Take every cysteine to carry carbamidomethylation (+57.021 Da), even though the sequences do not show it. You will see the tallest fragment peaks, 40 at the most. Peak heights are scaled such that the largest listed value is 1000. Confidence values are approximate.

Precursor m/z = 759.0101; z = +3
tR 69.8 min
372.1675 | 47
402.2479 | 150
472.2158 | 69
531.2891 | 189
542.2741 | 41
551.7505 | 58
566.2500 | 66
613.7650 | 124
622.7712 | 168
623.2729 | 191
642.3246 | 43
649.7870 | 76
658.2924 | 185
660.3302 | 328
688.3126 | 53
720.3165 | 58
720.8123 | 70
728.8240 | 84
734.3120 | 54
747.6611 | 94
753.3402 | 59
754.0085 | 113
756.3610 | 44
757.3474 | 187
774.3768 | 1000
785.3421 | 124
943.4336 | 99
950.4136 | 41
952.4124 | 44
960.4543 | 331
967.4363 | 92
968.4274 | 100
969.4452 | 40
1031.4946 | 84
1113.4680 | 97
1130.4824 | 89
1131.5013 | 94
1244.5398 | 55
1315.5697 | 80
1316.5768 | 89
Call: QLYHYFDYNAWNEELNR
Match probability: 0.99
Formula: C105H139N27O31 | Calculated mass: 2274.0130 Da | Bonds covered: 8 of 16 | Measured neutral mass: 2274.008 Da | Residues the ladder does not order: Q1-H4, Y5-D7, Y8-N9, L15-R17
Annotation:
y3	402.25
y4	531.29
y5	660.33
y6	774.38
y7	960.45
y8	1031.49
b4	542.27
b7	967.44
b9	1244.54
b9^2	622.77
b10	1315.57
b10^2	658.29
y5-H2O	642.32
y6-H2O	756.36
y6-NH3	757.35
y7-NH3	943.43
y7-NH3^2	472.22
b5-NH3	688.31
b7-NH3	950.41
b8-NH3	1113.47
b9-H2O^2	613.77
b10-NH3^2	649.79
precursor-NH3^3	753.34
int NAW	372.17
b9^2+i	623.27
b10+i	1316.58

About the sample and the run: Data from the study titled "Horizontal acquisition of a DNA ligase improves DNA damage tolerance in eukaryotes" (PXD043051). Organism: Adineta vaga. Recorded for this sample: material: whole animal soluble protein extract. The proteins had been digested by trypsin. Mass spectrometer used: timsTOF Pro.